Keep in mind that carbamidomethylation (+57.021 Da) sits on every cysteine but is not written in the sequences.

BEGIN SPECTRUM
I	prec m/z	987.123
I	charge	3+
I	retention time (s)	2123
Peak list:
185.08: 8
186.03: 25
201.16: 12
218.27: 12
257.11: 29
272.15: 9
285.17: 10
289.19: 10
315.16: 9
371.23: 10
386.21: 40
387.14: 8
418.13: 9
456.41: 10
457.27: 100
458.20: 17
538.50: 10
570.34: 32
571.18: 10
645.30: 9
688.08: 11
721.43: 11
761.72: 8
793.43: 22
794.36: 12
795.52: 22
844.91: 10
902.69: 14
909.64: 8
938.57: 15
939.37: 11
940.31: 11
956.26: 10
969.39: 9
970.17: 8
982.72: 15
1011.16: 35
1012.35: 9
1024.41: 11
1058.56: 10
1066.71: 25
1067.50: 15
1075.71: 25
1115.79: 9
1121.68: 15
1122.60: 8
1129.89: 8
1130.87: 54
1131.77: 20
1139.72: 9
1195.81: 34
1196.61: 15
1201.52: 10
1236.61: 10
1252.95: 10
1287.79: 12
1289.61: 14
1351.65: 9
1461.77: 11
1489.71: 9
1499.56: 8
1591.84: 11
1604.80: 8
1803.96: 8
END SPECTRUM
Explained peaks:
* 218.27 = y2 +AK
* 289.19 = y3 +A
* 418.13 = y4 +E
* 721.43 = y7 +ATM
* 909.64 = y9 +ST
* 1024.41 = y10 +D
* 1289.61 = y12 +HQ
* 645.30 = y12++
* 795.52 = y15++ +TAQ
* 844.91 = y16++ +V
* 1803.96 = y17 +D
* 902.69 = y17++
* 982.72 = y18++ +C
* 1011.16 = y19++ +G
* 1195.81 = y22++ +IQQ
* 1287.79 = y24++ +AL
* 186.03 = b2 +[Carbamyl]-AA
* 257.11 = b3 +A
* 386.21 = b4 +E
* 457.27 = b5 +A
* 570.34 = b6 +L
* 201.16 = y2-NH3
* 272.15 = y3-NH3
* 793.43 = b8-H2O
* 387.14 = b4 isotope
* 458.20 = b5 isotope
* 571.18 = b6 isotope
* 794.36 = b8-H2O isotope
First choice: [Carbamyl]-AAAEALIQQGCDVTAQHQDSTATMEAAK
Posterior probability: 0.90
Modified residues: carbamylation on the N-terminus
Formula: C119H195N37O47S2
Monoisotopic mass: 2958.3447 Da
Share of listed intensity explained: 55%
Bonds covered: 17 of 27
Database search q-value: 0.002

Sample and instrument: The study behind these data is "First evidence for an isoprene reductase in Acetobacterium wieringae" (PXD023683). Experimental condition: organism: enrichment culture (Acetobacterium wieringae and Comamonas sp.); material: cells; medium: H2/bicarbonate minimal medium; treatment: isoprene; time: 10 days. Protease used: trypsin. Spectra from Orbitrap Fusion Lumos, fragmentation method HCD. Fragment m/z values are accurate only to about 0.5.